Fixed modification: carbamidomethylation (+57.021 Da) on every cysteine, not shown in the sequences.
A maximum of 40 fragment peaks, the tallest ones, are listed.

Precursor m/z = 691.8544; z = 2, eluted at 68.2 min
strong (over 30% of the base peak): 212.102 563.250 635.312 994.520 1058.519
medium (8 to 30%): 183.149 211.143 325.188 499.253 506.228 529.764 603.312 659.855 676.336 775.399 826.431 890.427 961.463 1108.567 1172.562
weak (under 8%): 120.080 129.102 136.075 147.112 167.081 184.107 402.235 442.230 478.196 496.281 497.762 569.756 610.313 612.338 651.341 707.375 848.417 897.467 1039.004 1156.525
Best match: LPNPADVLGPM(ox)DK 0.99
Mods: oxidation on M11; Elemental formula: C60H99N15O20S; Monoisotopic mass: 1381.6912 Da; Precursor mass error: +2.2 ppm; Intensity explained: 91%; Cleavages seen: 10 of 12; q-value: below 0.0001; Measured neutral mass: 1381.694 Da
Interpreted peaks: 147.112 is y1; 506.228 is y4; 563.250 is y5; 676.336 is y6; 775.399 is y7; 890.427 is y8; 961.463 is y9; 1058.519 is y10; 529.764 is y10^2; 1172.562 is y11; 635.312 is y12^2; 211.143 is b2; 325.188 is b3; 707.375 is b7; 129.102 is y1-H2O; 442.230 is y4-CH4SO; 499.253 is y5-CH4SO; 612.338 is y6-CH4SO; 826.431 is y8-CH4SO; 897.467 is y9-CH4SO; 994.520 is y10-CH4SO; 497.762 is y10-CH4SO^2; 1108.567 is y11-CH4SO; 603.312 is y12-CH4SO^2; 183.149 is a2; 659.855 is prec-CH4SO^2; 184.107 is int(PN-CO); 212.102 is int(PN); 496.281 is int(PADVL)

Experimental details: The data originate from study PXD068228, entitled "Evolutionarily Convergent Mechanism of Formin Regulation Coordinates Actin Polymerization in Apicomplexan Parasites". The biological source of the sample is Toxoplasma gondii ME49. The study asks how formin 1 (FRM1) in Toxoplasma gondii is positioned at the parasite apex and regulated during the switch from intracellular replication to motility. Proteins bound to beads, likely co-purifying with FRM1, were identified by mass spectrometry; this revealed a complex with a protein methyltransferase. Sample details: strain: ME49; extract: in-gel tryptic digest. Proteins were subjected to digestion with trypsin. Measured on Orbitrap Eclipse.